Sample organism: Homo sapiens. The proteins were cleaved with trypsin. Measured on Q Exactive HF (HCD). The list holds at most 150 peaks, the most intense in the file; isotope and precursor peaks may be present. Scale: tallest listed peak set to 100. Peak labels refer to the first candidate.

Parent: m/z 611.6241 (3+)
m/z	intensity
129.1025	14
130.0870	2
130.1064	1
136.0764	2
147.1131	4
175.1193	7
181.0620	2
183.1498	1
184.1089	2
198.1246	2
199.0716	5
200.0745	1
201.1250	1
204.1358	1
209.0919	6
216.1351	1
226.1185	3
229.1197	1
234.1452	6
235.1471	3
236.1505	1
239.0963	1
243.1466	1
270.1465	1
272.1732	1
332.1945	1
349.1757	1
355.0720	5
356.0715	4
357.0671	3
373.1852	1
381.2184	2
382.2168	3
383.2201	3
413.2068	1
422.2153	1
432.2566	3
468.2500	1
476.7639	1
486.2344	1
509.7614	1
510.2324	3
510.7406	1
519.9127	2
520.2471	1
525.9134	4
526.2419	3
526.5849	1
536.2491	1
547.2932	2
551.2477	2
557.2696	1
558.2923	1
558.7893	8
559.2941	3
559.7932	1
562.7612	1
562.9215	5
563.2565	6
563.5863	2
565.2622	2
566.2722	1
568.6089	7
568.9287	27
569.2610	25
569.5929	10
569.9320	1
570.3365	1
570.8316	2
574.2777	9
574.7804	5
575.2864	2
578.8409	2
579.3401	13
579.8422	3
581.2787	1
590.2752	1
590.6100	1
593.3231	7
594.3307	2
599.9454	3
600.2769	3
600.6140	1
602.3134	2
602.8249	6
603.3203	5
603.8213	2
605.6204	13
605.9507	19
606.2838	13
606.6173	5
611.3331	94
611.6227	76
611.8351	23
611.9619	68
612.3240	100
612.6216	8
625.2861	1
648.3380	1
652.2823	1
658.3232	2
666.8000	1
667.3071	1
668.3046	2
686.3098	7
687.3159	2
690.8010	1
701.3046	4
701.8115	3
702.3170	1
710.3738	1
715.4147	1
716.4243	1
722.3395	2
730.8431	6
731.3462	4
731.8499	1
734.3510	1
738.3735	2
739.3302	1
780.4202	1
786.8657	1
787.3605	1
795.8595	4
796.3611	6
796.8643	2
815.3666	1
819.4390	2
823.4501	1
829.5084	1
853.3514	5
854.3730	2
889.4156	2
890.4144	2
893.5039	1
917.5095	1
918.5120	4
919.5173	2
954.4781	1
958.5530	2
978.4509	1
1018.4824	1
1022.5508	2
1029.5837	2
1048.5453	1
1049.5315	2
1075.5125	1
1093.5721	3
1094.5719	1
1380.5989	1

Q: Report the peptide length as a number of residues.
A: Residue count: 14.

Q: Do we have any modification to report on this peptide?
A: Nope.

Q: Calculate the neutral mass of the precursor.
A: 1831.850 Da; that is (m/z − 1.00728) times 3.

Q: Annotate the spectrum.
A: 147.1131 y1; 432.2566 y3; 547.2932 y4; 509.7614 y7 2+; 574.2777 y8 2+; 730.8431 y11 2+; 568.6089 y13 3+; 373.1852 b3; 557.2696 b5; 686.3098 b6; 815.3666 b7; 486.2344 b8 2+; 701.3046 b11 2+; 129.1025 y1-H2O; 130.0870 y1-NH3; 722.3395 y11-NH3 2+; 199.0716 b2-H2O; 668.3046 b6-H2O; 787.3605 a7; 605.6204 p-H2O 3+; 605.9507 p-NH3 3+; 611.6227 p 3+; 130.1064 y1-H2O M+1; 200.0745 b2-H2O M+1; 574.7804 y8 2+ M+1; 575.2864 y8 2+ M+2; 606.2838 p-NH3 3+ M+1; 606.6173 p-NH3 3+ M+2; 611.9619 p 3+ M+1; 687.3159 b6 M+1; 701.8115 b11 2+ M+1; 702.3170 b11 2+ M+2; 731.3462 y11 2+ M+1; 731.8499 y11 2+ M+2

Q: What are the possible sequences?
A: ESRPSEEREWDREK
Chance of being right: 0.99
Not ruled out: n/a